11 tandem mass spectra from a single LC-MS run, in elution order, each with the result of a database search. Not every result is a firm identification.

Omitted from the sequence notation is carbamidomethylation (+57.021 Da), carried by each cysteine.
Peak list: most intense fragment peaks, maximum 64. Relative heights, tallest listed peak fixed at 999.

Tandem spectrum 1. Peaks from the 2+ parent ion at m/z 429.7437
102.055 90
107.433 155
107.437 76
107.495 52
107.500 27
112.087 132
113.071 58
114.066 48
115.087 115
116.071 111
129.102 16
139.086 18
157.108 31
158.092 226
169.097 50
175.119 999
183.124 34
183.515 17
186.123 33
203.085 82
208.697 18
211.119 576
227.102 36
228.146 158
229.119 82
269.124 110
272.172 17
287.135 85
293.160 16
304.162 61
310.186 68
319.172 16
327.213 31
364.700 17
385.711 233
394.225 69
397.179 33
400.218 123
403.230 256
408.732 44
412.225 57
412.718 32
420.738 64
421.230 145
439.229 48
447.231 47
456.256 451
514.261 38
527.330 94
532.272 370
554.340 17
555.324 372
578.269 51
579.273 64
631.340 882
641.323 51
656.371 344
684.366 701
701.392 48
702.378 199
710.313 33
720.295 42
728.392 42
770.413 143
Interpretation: ARVEVER
Match probability: 95%
Molecular formula: C35H63N13O12 | Precursor mass error: +1.1 ppm | Share of listed intensity explained: 77% | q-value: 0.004
Ions assigned:
m/z 102.055: imm E
m/z 112.087: imm R-NH3
m/z 157.108: y1-H2O
m/z 158.092: y1-NH3
m/z 175.119: y1
m/z 211.119: b2-NH3
m/z 228.146: b2
m/z 229.119: internal VE
m/z 287.135: y2-NH3
m/z 304.162: y2
m/z 310.186: b3-NH3
m/z 327.213: b3
m/z 385.711: y6-NH3^2
m/z 394.225: y6^2
m/z 403.230: y3
m/z 420.738: prec-H2O^2
m/z 421.230: prec-NH3^2
m/z 439.229: b4-NH3
m/z 456.256: b4
m/z 514.261: y4-H2O
m/z 527.330: a5
m/z 532.272: y4
m/z 555.324: b5
m/z 631.340: y5
m/z 656.371: a6
m/z 684.366: b6
m/z 770.413: y6-NH3

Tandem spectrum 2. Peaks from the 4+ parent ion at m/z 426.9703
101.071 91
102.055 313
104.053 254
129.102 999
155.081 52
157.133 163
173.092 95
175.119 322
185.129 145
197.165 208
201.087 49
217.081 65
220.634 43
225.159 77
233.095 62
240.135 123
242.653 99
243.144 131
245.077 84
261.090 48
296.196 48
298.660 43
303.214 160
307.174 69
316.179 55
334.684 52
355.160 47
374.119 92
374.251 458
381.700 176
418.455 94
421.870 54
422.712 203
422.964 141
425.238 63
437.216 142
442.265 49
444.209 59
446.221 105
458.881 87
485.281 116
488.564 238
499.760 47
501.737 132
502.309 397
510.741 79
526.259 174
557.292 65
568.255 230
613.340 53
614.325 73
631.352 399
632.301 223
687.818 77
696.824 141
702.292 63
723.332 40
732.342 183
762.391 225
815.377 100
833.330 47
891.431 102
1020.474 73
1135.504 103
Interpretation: unassigned

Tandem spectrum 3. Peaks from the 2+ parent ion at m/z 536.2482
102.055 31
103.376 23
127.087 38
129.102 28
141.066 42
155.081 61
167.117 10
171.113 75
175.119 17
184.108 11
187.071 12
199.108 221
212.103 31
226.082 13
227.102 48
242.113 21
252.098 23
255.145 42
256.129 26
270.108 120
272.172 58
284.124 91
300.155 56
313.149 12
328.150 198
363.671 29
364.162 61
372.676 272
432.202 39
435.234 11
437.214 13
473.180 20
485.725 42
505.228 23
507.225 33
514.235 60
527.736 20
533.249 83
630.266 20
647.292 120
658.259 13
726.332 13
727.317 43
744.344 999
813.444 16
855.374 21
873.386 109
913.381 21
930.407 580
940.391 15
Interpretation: no confident match

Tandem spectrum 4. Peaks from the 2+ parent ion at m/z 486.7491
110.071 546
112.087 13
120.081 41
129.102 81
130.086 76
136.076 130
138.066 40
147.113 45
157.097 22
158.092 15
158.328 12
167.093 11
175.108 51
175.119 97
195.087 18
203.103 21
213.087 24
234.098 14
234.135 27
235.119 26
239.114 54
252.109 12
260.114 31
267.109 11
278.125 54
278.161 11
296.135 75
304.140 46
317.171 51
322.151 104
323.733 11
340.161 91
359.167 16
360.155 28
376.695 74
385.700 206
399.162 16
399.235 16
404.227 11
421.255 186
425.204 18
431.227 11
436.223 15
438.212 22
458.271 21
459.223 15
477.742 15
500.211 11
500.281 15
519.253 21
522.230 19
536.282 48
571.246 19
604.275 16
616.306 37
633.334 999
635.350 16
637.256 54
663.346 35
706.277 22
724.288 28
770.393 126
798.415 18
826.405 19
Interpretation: not identified

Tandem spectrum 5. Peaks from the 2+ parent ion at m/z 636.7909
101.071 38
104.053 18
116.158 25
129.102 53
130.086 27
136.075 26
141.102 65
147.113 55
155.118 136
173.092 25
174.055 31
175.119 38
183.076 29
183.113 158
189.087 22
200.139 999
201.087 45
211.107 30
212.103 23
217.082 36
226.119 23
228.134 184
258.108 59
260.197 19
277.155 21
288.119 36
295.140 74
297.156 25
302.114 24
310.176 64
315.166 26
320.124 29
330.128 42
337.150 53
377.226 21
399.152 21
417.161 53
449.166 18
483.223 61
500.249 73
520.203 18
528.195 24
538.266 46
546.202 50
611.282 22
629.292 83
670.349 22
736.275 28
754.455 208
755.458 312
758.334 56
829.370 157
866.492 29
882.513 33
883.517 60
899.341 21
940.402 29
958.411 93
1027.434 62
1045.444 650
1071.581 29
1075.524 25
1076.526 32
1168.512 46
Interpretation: no reliable match

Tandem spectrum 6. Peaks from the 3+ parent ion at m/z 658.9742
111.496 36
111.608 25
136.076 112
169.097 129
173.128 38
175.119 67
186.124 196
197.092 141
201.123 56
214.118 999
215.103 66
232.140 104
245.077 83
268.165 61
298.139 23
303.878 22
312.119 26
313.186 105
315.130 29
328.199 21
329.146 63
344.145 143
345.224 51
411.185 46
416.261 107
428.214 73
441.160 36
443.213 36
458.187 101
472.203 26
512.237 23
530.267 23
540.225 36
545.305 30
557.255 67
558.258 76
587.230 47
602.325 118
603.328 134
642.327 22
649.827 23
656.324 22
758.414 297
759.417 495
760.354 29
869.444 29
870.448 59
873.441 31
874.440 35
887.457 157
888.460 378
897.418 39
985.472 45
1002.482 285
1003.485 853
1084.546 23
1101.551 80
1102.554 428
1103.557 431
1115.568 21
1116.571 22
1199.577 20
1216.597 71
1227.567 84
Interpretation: unknown
Some peaks fit a peptide that may have been co-isolated: VNVDEVGGEALGR (2+, m/z 657.84): y1 175.119, b2 214.118, y2 232.140, b3 313.186, y3 345.224, y4 416.261, b4 428.214, y5 545.305, b5 557.255, y6 602.325, b6 656.324, y8 758.414, y9 887.457, y10 1002.482, y11 1101.551

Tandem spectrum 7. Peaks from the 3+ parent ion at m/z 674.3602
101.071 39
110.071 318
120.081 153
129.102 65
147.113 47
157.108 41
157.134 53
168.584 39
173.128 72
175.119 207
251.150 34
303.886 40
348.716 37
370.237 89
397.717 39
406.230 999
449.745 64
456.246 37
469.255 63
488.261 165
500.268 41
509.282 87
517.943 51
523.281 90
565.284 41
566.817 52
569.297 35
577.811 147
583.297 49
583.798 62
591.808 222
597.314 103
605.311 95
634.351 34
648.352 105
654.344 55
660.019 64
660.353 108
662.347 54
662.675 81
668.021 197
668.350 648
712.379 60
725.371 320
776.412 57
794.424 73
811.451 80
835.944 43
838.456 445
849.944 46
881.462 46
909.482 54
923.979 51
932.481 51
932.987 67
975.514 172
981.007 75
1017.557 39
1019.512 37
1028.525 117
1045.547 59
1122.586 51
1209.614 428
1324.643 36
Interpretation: no confident match

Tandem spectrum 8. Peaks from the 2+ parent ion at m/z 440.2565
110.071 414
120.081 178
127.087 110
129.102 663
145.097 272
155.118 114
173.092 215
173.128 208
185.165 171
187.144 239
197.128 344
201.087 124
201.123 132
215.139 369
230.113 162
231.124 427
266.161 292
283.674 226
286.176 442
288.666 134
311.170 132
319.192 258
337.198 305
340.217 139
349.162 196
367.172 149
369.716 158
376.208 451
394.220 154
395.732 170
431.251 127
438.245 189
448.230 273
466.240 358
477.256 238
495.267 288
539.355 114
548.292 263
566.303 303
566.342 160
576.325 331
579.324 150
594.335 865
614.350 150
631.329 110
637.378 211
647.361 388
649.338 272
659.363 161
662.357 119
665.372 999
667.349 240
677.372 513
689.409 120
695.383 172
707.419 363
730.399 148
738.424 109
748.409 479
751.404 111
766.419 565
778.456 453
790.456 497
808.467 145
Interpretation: not identified

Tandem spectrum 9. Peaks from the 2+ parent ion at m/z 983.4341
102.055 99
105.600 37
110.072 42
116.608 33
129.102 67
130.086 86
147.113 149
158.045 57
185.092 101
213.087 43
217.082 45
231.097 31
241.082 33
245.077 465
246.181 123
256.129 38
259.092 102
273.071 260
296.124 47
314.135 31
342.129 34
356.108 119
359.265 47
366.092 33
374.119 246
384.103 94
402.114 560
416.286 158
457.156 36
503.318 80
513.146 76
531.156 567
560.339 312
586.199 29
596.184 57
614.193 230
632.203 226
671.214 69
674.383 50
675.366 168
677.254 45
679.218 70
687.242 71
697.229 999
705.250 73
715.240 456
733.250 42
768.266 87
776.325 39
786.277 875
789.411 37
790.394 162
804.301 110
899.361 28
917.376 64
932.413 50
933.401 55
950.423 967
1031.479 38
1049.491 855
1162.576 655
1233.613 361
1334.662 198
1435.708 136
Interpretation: unidentified

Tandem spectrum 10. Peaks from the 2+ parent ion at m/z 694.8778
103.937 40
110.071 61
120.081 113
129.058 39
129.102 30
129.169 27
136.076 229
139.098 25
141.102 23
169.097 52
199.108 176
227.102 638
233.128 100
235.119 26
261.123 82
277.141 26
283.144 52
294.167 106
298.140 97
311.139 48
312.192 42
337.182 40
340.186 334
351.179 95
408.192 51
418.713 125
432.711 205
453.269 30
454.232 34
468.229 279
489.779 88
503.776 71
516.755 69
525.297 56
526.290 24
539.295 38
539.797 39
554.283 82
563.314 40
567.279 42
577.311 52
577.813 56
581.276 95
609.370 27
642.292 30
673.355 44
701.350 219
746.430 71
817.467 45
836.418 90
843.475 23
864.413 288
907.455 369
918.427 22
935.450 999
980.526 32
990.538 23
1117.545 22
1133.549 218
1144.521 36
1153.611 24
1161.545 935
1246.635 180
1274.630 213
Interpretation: no confident match

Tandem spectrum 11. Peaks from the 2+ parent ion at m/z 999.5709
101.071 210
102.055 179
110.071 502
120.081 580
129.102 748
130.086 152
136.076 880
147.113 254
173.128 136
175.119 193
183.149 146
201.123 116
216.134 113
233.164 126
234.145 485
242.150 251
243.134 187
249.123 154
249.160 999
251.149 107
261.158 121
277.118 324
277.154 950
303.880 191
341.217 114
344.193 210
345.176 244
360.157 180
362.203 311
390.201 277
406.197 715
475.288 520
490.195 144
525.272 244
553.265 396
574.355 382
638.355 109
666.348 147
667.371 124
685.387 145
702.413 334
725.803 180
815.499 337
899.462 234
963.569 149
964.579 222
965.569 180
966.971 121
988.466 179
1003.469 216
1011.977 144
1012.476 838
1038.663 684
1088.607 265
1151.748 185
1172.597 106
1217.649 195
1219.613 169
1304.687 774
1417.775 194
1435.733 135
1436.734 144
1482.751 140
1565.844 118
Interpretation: unknown

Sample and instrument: Taxonomy: Homo sapiens. Experimental condition: material: right atrium biopsy; clinical group: mitral valve regurgitation; fraction: 6. Protease: trypsin. Fragmentation: HCD; instrument: Q Exactive.